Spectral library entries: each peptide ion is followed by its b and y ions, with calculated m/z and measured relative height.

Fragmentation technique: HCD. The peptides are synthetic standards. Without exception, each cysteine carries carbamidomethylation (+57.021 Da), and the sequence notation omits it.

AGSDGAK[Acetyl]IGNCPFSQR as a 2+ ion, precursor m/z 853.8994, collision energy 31
129.066   1 [b2]
175.119   7 [y1]
216.098   1 [b3]
303.178   3 [y2]
331.125   4 [b4]
388.146   3 [b5]
390.210   9 [y3]
459.183   5 [b6]
483.217   3 [y8++]
537.278   3 [y4]
624.811   2 [y10++]
629.289   11 [b7]
634.331   26 [y5]
742.373   4 [b8]
794.361   13 [y6]
908.404   9 [y7]
965.426   100 [y8]
1078.510   56 [y9]
1248.615   24 [y10]
1319.652   4 [y11]
1376.674   6 [y12]

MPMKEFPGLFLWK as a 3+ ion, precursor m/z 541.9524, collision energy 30
147.113   22 [y1]
229.101   19 [b2]
297.176   6 [y4++]
333.192   50 [y2]
353.718   4 [y5++]
382.677   7 [b6++]
430.755   59 [y7++]
431.204   4 [b7++]
446.276   22 [y3]
488.236   3 [b4]
516.256   8 [b9++]
593.345   49 [y4]
617.279   5 [b5]
632.858   35 [y10++]
698.378   21 [y11++]
706.429   14 [y5]
746.905   100 [y12++]
763.450   49 [y6]
764.347   13 [b6]
860.503   78 [y7]
918.421   13 [b8]
1007.571   30 [y8]
1031.505   6 [b9]
1136.614   29 [y9]
1264.709   15 [y10]

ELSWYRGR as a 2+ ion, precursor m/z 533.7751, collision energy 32
175.119   14 [y1]
232.140   14 [y2]
243.134   21 [b2]
369.196   14 [y5++]
412.712   29 [y6++]
469.254   100 [y7++]
824.416   21 [y6]

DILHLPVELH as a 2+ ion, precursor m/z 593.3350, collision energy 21
156.077   85 [y1]
229.118   20 [b2]
269.161   39 [y2]
342.202   10 [b3]
398.203   5 [y3]
422.737   74 [y7++]
459.258   1 [b8++]
479.279   96 [y8++]
497.272   2 [y4]
515.800   2 [b9++]
535.821   17 [y9++]
592.345   88 [b5]
594.325   100 [y5]
689.398   5 [b6]
707.409   41 [y6]
788.466   5 [b7]
844.468   28 [y7]
917.509   23 [b8]
957.552   6 [y8]
1030.593   45 [b9]

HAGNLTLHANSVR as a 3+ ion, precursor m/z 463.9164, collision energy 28
175.119   16 [y1]
209.103   50 [b2]
247.130   1 [b5++]
266.125   1 [b3]
274.187   2 [y2]
297.653   9 [b6++]
342.183   100 [y6++]
361.219   6 [y3]
380.168   11 [b4]
398.725   15 [y7++]
422.725   37 [b8++]
449.249   18 [y8++]
458.243   62 [b9++]
475.262   36 [y4]
493.252   20 [b5]
505.791   6 [y9++]
515.265   5 [b10++]
546.299   87 [y5]
558.781   6 [b11++]
562.812   4 [y10++]
591.323   49 [y11++]
594.299   18 [b6]
626.841   56 [y12++]
683.358   50 [y6]
707.383   30 [b7]
796.442   16 [y7]
897.490   9 [y8]

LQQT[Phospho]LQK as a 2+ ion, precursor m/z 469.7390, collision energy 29
147.113   100 [y1]
242.150   88 [b2]
275.171   25 [y2]
388.255   22 [y3]
697.328   36 [y5]

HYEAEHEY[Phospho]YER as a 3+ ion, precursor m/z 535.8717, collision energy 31
175.119   20 [y1]
301.130   31 [b2]
304.162   5 [y2]
384.159   33 [b6++]
430.172   5 [b3]
448.680   17 [b7++]
467.225   10 [y3]
488.682   48 [y6++]
501.209   8 [b4]
553.203   5 [y7++]
570.195   17 [b8++]
588.721   28 [y8++]
630.252   45 [b5]
651.727   7 [b9++]
653.243   27 [y9++]
710.255   33 [y4]
716.248   7 [b10++]
734.774   100 [y10++]
767.311   4 [b6]
839.297   49 [y5]
976.356   14 [y6]
1105.399   2 [y7]
1176.436   6 [y8]

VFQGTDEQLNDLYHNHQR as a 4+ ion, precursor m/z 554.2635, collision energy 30
175.119   9 [y1]
247.144   18 [b2]
303.178   3 [y2]
346.173   13 [y5++]
375.203   10 [b3]
427.704   14 [y6++]
440.236   10 [y3]
484.246   22 [y7++]
533.272   9 [b5]
541.760   25 [y8++]
554.279   73 [y4]
598.781   100 [y9++]
648.299   10 [b6]
655.323   74 [y10++]
691.338   21 [y5]
719.353   14 [y11++]
777.341   7 [b7]
783.874   10 [y12++]
841.388   12 [y13++]
854.402   14 [y6]
905.400   11 [b8]
920.422   14 [y15++]

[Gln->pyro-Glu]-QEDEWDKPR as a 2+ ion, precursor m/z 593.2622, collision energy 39
175.119   41 [y1]
241.082   37 [b2]
258.150   2 [y4++]
272.172   100 [y2]
351.190   11 [y5++]
356.109   31 [b3]
400.267   80 [y3]
415.711   3 [y6++]
473.225   3 [y7++]
485.151   3 [b4]
515.294   42 [y4]
671.231   3 [b5]
701.373   25 [y5]
830.416   5 [y6]
945.442   4 [y7]

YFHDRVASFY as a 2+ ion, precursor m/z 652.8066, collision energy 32
182.081   52 [y1]
311.139   6 [b2]
329.150   29 [y2]
360.167   12 [b5++]
409.701   10 [b6++]
445.219   22 [b7++]
448.198   18 [b3]
488.735   36 [b8++]
497.741   64 [y8++]
562.270   11 [b9++]
563.225   4 [b4]
571.275   9 [y9++]
719.326   17 [b5]
742.388   26 [y6]
818.394   9 [b6]
857.415   67 [y7]
889.432   21 [b7]
976.464   35 [b8]
994.474   100 [y8]
1123.532   14 [b9]
1141.542   17 [y9]

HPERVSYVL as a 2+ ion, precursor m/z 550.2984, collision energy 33
132.102   9 [y1]
231.170   5 [y2]
235.119   10 [b2]
260.635   1 [b4++]
353.685   6 [b6++]
435.217   19 [b7++]
481.769   4 [y8++]
484.751   18 [b8++]
706.363   3 [b6]
736.435   4 [y6]
865.478   9 [y7]
869.426   15 [b7]
962.531   100 [y8]
968.495   4 [b8]

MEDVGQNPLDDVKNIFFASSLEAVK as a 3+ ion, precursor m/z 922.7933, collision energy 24
261.090   67 [b2]
376.117   100 [b3]
446.261   11 [y4]
475.186   44 [b4]
660.266   22 [b6]
727.406   11 [y13++]
733.409   33 [y7]
774.309   22 [b7]
804.446   44 [y8]
834.898   33 [b15++]
908.433   22 [b16++]
951.515   78 [y9]
997.036   44 [y18++]
1054.057   22 [y19++]
1098.583   89 [y10]
1325.710   11 [y12]

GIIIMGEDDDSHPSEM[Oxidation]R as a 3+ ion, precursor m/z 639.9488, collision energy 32
171.113   32 [b2]
175.119   10 [y1]
284.197   97 [b3]
318.145   1 [y5++]
322.154   16 [y2]
386.674   5 [y6++]
397.281   17 [b4]
430.190   7 [y7++]
451.197   3 [y3]
487.703   6 [y8++]
528.321   2 [b5]
538.229   8 [y4]
545.217   9 [y9++]
602.730   13 [y10++]
635.282   100 [y5]
667.252   10 [y11++]
695.762   82 [y12++]
761.283   79 [y13++]
772.341   12 [y6]
817.825   25 [y14++]
859.373   9 [y7]
874.367   4 [y15++]
974.400   5 [y8]
1089.427   4 [y9]
1204.453   4 [y10]
1390.518   4 [y12]
1521.558   1 [y13]

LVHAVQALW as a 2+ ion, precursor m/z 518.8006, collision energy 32
205.097   75 [y1]
318.181   14 [y2]
324.695   6 [b6++]
350.219   22 [b3]
360.214   5 [b7++]
421.256   35 [b4]
520.324   29 [b5]
648.383   37 [b6]
719.420   100 [b7]
832.504   23 [b8]